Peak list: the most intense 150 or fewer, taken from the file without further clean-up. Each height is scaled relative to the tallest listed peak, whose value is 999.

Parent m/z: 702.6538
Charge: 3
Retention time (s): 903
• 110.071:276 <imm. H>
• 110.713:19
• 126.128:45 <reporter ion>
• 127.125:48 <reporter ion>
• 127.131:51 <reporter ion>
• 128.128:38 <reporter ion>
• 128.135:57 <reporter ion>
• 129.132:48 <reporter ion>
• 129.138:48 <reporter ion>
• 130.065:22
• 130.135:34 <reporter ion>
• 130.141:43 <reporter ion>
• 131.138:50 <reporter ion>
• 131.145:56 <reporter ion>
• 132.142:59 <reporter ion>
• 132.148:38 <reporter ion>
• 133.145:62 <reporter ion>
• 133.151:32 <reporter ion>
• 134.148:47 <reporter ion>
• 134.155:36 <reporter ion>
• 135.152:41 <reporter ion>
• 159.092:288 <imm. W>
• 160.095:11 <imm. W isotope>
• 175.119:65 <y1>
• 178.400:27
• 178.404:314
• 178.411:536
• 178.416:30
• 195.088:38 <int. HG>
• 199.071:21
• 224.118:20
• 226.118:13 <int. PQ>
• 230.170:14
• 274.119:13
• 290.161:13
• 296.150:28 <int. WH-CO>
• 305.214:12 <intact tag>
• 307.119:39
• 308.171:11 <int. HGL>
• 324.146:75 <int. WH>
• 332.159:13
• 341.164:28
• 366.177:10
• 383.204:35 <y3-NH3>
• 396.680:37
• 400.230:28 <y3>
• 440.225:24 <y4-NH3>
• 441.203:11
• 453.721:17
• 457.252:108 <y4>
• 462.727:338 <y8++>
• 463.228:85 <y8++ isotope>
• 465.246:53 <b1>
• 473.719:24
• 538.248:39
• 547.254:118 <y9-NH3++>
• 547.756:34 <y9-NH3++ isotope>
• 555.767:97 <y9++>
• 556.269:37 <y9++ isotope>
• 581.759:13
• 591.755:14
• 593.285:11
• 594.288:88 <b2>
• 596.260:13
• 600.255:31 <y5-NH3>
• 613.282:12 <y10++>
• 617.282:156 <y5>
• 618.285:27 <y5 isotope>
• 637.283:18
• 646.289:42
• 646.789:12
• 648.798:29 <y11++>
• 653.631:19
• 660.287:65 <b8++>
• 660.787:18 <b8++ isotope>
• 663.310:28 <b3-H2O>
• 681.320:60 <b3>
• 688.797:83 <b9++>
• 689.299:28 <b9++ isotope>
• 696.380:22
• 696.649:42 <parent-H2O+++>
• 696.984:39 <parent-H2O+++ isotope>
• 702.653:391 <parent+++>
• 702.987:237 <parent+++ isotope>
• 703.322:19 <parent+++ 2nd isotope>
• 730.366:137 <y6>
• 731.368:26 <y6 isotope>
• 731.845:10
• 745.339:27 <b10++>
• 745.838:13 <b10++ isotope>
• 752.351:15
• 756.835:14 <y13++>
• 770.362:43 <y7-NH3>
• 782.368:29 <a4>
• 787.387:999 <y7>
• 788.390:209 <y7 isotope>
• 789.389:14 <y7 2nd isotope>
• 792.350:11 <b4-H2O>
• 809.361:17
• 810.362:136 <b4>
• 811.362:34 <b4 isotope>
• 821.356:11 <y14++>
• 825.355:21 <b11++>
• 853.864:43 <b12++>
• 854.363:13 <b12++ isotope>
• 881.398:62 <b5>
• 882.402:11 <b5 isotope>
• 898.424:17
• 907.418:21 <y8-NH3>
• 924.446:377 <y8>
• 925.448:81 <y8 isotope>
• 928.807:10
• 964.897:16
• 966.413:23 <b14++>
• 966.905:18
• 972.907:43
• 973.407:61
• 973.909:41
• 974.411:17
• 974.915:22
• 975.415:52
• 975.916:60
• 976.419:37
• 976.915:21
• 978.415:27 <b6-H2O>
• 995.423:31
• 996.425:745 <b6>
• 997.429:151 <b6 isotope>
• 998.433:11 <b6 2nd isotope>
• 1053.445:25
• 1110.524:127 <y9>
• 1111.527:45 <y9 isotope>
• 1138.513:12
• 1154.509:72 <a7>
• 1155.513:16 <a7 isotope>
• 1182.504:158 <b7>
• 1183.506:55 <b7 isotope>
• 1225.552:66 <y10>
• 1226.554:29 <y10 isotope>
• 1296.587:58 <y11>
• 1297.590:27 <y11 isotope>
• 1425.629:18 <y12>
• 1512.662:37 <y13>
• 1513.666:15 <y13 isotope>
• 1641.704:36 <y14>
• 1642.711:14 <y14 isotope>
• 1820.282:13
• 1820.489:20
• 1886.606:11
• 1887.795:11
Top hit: [TMTpro]-C[Carbamidomethyl]ESEADWHGLC[Carbamidomethyl]GPQR
Posterior probability: 99%
PTMs: a TMTpro tag on the N-terminus, carbamidomethylation on C1 and carbamidomethylation on C11
Calculated mass: 2104.9379 Da
Share of listed intensity explained: 80%
Protein: ATP-dependent DNA helicase Q5 (RECQL5, O94762)
Neutral mass: 2104.940 Da
Stretches of unproven order: P13-Q14

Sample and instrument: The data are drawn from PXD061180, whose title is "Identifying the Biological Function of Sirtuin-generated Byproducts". The sample comes from Homo sapiens. Experimental condition: strain: HCT116; material: cell lysate; extract: soluble fraction after 48-58 °C heat gradient; multiplexed treatments: water control, O-acetyl-ADP-ribose, ADP-ribose, nicotinamide, NAD, AMP (1 mM each). The peptides come from proteins digested with trypsin. Tandem mass spectra were obtained on Orbitrap Fusion Lumos by means of HCD fragmentation.